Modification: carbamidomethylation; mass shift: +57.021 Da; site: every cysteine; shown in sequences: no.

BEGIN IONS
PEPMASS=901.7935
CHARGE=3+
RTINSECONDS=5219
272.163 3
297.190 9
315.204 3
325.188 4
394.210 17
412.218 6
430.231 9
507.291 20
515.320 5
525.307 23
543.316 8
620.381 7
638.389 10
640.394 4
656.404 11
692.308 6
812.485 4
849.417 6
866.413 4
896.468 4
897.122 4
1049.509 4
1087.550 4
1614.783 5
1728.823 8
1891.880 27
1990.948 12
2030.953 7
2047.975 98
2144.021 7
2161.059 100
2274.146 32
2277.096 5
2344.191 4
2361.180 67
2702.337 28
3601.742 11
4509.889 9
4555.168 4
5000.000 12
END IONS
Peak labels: y6 = 692.308, y9 = 1049.509, y14 = 1614.783, y15 = 1728.823, y16 = 1891.880, y17 = 1990.948, y18 = 2047.975, y19 = 2161.059, y20 = 2274.146, y21 = 2361.180, b5 = 430.231, b6 = 543.316, b7 = 656.404, b9 = 812.485, y18-NH3 = 2030.953, y19-NH3 = 2144.021, b4-H2O = 325.188, b5-H2O = 412.218, b6-H2O = 525.307, b7-H2O = 638.389, a6 = 515.320, internal GTI = 272.163
Putative peptide: AGTISIIGVYNNTVNHFPIGPMMEK
Assignment confidence: 90%
Not ruled out: -
Elemental formula: C121H191N31O35S2; Monoisotopic mass: 2702.3560 Da; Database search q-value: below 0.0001; Observed mass: 2702.359 Da; Residues whose order the peaks leave open: A1-I4, N12-H16, F17-I19, G20-K25

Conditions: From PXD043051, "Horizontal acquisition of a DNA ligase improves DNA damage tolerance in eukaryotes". Sample organism: Adineta vaga. Proteins were proteolysed with trypsin. Source instrument: timsTOF Pro.